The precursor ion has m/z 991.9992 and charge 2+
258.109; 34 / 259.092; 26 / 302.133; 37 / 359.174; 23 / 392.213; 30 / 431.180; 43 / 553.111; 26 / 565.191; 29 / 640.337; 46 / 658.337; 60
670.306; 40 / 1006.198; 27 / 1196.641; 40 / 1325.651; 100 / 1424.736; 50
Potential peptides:
#1 TAEEKVETAQLLYDTGSK (prob. 90%)
Modified residues: none
Precursor error: -0.3 ppm
Intensity explained: 71%
Backbone bonds with an ion: 6 of 17
Neutral mass: 1981.984 Da
Residues whose order the peaks leave open: T1-E3, E7-L12, Y13-D14, T15-K18
Annotated peaks:
  259.092 internal-EE
  302.133 b3
  392.213 y4
  431.180 b4
  640.337 b6-18
  658.337 b6
  670.306 y6
  1325.651 y12
  1424.736 y13

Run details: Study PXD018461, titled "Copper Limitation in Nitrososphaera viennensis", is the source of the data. Organism of origin: Nitrososphaera viennensis EN76. For digestion, trypsin was used. The measurements were made on Q Exactive Plus. Processing: isotope clusters collapsed and converted to charge 1; other peaks left as measured.